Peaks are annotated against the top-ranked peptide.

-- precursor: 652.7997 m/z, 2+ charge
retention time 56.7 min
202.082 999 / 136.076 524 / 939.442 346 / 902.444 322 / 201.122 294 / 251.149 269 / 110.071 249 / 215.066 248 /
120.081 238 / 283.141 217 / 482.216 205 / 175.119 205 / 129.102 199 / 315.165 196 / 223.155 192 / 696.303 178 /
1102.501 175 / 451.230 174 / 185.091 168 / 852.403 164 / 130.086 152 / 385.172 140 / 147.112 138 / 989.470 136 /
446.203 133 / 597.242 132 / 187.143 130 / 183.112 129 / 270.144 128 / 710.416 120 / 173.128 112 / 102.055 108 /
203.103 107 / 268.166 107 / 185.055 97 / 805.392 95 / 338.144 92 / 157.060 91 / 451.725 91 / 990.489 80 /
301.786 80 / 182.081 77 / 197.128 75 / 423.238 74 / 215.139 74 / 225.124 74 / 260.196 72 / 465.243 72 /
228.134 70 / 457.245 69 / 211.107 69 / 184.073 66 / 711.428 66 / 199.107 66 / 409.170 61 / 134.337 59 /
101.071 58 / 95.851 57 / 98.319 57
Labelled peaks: y1 at 175.12, y3 at 482.22, y4 at 597.24, y5 at 696.30, y7 at 852.40, y8 at 939.44, y9 at 1102.50, b2 at 203.10, b2-H2O at 185.09, int. TYSG at 409.17, Imm-F at 120.08, Imm-Y at 136.08
Match: TTYSGVVDC(cam)FR, high, 99%
Calculated monoisotopic mass: 1303.5867 Da
Share of listed intensity explained: 27%
Cleavages seen: 7 of 10
Organism: Mus musculus
Precursor neutral mass: 1303.585 Da
Specificity: one end was not made by the enzyme
Residues whose order the peaks leave open: G5-V6, C9-F10

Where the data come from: The study covers Bos taurus and Mus musculus. Sample conditions: material: retina serial section; section number: 4. Cleavage enzyme: trypsin. Fragment spectra were generated by HCD and measured on Q Exactive HF.